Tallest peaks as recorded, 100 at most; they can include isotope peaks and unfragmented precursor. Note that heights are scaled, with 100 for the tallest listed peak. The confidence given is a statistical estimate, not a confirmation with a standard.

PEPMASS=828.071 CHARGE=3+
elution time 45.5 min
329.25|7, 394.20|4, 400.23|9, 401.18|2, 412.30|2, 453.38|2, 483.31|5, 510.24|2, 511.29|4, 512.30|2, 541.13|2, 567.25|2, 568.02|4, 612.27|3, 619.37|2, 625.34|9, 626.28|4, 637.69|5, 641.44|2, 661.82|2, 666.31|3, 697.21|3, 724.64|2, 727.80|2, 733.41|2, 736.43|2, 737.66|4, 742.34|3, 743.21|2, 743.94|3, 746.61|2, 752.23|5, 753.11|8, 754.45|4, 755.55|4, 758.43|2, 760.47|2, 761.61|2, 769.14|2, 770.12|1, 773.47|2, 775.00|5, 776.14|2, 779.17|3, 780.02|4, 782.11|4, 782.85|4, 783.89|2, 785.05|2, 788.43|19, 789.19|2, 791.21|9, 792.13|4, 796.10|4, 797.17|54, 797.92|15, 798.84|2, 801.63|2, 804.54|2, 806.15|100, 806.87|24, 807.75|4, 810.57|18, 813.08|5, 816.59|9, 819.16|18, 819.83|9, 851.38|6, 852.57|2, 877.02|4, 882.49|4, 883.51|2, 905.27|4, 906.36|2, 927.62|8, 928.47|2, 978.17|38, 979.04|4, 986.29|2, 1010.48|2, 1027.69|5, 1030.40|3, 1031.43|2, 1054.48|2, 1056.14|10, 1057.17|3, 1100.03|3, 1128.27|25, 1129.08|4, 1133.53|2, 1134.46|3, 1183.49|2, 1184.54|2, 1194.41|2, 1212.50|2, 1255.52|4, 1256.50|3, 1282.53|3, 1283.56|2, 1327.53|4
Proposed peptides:
  QVGSGVTTDQVQ[Deamidated]AEAKESGPTTYK | 80%
  QVGSGVTTDQ[Deamidated]VQAEAKESGPTTYK | 15%
Too few site-determining ions to place the modification firmly.
Peak labels (top candidate): 394.20 = y3-NH3; 510.24 = b6-H2O; 511.29 = b6-NH3; 612.27 = b7-NH3; 666.31 = y6; 755.55 = y14++; 810.57 = y15-H2O++; 819.16 = y15++; 877.02 = y16++; 882.49 = y8; 883.51 = y8 isotope; 927.62 = y17++; 978.17 = y18++; 1010.48 = y9; 1056.14 = y20++; 1128.27 = y22++

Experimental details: Source organism: Homo sapiens. Recorded for this sample: method: Orbitrap Fusion Lumos, trypsin digest, CID. Protease: trypsin. Fragmentation technique: CID. Fragment tolerance: 0.5 m/z.